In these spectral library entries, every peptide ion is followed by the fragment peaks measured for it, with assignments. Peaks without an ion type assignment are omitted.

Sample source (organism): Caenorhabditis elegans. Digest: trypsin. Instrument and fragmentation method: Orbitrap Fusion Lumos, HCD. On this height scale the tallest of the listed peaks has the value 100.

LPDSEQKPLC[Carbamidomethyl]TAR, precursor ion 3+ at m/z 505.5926
175.119:12 = y(1)
185.092:8 = internal-PD-CO
213.087:16 = internal-PD
257.160:7 = internal-QK
359.189:19 = y(6)++
467.899:55 = y(12)+++
478.755:7 = y(8)-NH3++
507.237:11 = y(4)
557.224:9 = internal-PDSEQ
595.305:31 = y(10)++
620.321:9 = y(5)
652.817:51 = y(11)++
701.344:52 = y(12)++
717.370:100 = y(6)
845.467:12 = y(7)
Certainty: 0.99